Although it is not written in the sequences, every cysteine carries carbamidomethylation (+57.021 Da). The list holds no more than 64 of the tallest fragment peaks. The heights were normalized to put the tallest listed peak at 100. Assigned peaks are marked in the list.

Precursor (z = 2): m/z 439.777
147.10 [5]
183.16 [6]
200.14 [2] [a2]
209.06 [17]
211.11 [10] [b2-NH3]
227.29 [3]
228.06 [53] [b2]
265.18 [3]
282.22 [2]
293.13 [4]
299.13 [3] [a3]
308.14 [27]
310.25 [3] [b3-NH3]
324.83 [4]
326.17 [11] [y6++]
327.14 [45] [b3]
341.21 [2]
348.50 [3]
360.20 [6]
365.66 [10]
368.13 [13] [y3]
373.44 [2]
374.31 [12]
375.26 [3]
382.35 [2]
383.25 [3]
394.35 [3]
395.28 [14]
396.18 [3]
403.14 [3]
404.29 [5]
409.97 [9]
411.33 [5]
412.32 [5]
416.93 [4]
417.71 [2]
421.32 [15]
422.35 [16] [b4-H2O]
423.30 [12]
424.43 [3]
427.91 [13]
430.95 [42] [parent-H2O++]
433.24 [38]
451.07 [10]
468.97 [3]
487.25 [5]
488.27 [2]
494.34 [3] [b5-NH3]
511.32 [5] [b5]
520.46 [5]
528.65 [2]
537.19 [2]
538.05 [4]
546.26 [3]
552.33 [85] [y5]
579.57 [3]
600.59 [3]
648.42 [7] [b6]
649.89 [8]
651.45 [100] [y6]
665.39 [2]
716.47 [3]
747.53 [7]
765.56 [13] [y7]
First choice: LNVLAHVL - very high, 99%
Elemental formula: C41H71N11O10
Calculated mass: 877.5385 Da
Protein: 2-oxoglutarate dehydrogenase E1 component (odhA, P23129)
Taxon: Bacillus subtilis
Neutral mass: 877.539 Da
Cleavage: one end was not made by the enzyme

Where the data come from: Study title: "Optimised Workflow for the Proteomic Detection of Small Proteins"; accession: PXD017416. Species sampled: Bacillus subtilis subsp. subtilis str. 168. Conditions of this sample: strain: 168 trp+; material: cells; extract: trypsin digest; method: LTQ Orbitrap Elite, CID. Enzyme: trypsin. The technique used to fragment the peptides was CID. Fragments were measured at unit resolution, so match them within 0.5 m/z.